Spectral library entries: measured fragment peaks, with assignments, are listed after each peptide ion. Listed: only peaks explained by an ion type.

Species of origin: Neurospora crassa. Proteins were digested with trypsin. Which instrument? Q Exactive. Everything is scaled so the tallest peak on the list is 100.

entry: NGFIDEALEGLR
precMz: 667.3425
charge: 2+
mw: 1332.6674
mass_to_charge: [120.081, 144.077, 172.072, 175.119, 301.130, 302.114, 319.141, 345.228, 474.268, 587.354, 658.393, 787.433, 860.413, 902.460, 1015.545]
relInt: [100, 11, 35, 24, 9, 10, 53, 18, 12, 10, 20, 29, 8, 53, 40]
label: ["imm. F", "a2", "b2", "y1", "b3-H2O", "b3-NH3", "b3", "y3", "y4", "y5", "y6", "y7", "b8", "y8", "y9"]
Match confidence: confident, 99%

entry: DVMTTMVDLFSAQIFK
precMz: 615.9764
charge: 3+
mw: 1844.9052
mass_to_charge: [101.072, 104.054, 120.081, 129.103, 130.087, 147.113, 187.108, 200.103, 201.125, 205.101, 215.085, 215.102, 229.120, 233.096, 235.109, 242.151, 261.158, 287.136, 294.182, 313.186, 346.144, 407.268, 606.358, 693.392, 840.459, 953.544, 1068.574]
relInt: [24, 28, 100, 38, 10, 25, 76, 6, 8, 9, 6, 33, 5, 10, 7, 6, 6, 8, 24, 6, 8, 8, 9, 41, 26, 9, 6]
label: ["imm. Q", "imm. M", "imm. F", "y1-H2O", "y1-NH3", "y1", "a2", "int(AQ)", "int(DL-CO)", "int(MT-CO)", "int(MT-H2O)", "b2", "int(DL)", "int(MT)", "int(FS)", "int(QI)", "int(LF)", "int(SAQ)", "y2", "int(AQI)", "b3", "y3", "y5", "y6", "y7", "y8", "y9"]
Match confidence: confident, 99%